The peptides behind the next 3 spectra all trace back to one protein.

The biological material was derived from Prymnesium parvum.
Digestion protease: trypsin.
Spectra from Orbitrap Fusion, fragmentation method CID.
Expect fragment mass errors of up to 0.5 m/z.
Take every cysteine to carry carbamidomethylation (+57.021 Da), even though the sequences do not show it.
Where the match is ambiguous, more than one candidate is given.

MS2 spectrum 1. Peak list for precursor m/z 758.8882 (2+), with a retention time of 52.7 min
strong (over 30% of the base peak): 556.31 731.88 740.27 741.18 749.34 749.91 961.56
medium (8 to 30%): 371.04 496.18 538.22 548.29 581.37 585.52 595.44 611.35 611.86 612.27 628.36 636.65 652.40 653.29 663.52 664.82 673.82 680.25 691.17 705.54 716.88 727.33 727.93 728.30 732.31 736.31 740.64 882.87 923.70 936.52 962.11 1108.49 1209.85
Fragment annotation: 680.25 = y6 | 961.56 = y9 +PPS | 1108.49 = y10 +F | 673.82 = y12^2 +HT | 556.31 = b5 | 538.22 = b5-H2O | 732.31 = b7-H2O | 749.91 = prec-H2O^2
Proposed sequence: IGHTFPPSPATYTK
Chance of being right: 99%

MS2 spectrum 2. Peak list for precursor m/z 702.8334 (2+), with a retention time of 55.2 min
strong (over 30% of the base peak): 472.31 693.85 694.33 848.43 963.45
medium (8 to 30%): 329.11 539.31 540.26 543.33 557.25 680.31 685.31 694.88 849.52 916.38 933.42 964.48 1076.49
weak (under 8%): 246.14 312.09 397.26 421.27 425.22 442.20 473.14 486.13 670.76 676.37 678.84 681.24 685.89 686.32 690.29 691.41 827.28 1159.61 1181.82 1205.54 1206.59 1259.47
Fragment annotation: 246.14 = y2 +VK | 472.31 = y4 +PE | 543.33 = y5 +A | 690.29 = y6 +M(ox) | 848.43 = y8 +GT | 963.45 = y9 +D | 1076.49 = y10 +I | 1205.54 = y11 +E | 329.11 = b3 +QAE | 442.20 = b4 +I | 557.25 = b5 +D | 933.42 = b9 | 1159.61 = b11 +PE | 312.09 = b3-NH3 | 425.22 = b4-NH3 | 916.38 = b9-NH3 | 693.85 = prec-H2O^2 | 473.14 = y4 M+1 | 849.52 = y8 M+1 | 964.48 = y9 M+1
Proposed sequence: QAEIDGTM(ox)APEVK
Chance of being right: 99%

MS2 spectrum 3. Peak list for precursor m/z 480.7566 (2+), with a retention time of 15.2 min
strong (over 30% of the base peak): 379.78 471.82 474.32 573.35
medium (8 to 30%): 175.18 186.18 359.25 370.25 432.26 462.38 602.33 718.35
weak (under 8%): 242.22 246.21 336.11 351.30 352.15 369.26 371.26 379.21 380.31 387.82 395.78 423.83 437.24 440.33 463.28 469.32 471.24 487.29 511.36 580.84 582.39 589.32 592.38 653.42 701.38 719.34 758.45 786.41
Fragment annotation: 175.18 = y1 +R | 246.21 = y2 +A | 359.25 = y3 +L | 474.32 = y4 +D | 573.35 = y5 +V | 701.38 = y6 +K | 351.30 = y6^2 | 379.78 = y7^2 +G | 437.24 = y8^2 +D | 487.29 = b5 | 602.33 = b6 +D | 786.41 = b8 +LA | 242.22 = b3-H2O | 370.25 = b4-H2O | 469.32 = b5-H2O | 471.82 = prec-H2O^2
Proposed sequence: SDGKVDLAR
Chance of being right: 99%

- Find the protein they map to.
  Uncharacterized protein (AB1Y20_004177, A0AB34J760).

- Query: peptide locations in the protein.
  QAEIDGTMAPEVK (71-83), SDGKVDLAR (112-120), IGHTFPPSPATYTK (161-174).

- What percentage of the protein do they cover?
  Out of 313 residues, 36; that is 12%.